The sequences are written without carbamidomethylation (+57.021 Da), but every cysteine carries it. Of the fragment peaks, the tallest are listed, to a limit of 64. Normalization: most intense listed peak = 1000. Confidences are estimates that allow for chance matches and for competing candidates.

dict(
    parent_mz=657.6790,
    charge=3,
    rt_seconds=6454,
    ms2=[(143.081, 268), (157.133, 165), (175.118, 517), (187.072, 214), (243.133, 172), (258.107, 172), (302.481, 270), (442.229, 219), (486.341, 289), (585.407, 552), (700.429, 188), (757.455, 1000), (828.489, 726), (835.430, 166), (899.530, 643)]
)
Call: AAMDALEAGELAAGDVVVIR
Confidence: good, 90%
Modified residues: none | Monoisotopic mass: 1970.0143 Da | Precursor error: +0.5 ppm | Explained intensity: 85% | Bond coverage: 8 of 19 | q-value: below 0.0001 | Order not shown by the fragments: M3-L11, V17-I19
Annotation: 143.081 -> b2; 175.118 -> y1; 187.072 -> int(DA); 243.133 -> int(LE); 258.107 -> int(EAG); 486.341 -> y4; 585.407 -> y5; 700.429 -> y6; 757.455 -> y7; 828.489 -> y8; 899.530 -> y9

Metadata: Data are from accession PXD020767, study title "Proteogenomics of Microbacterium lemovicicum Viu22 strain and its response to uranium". Organism of origin: Microbacterium sp. LEw-1055. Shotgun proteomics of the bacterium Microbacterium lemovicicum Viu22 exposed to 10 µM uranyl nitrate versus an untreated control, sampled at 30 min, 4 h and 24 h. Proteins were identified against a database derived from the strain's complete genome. Experimental condition: strain: Viu22. The peptides come from proteins digested with trypsin. The mass spectrometer was Q Exactive HF.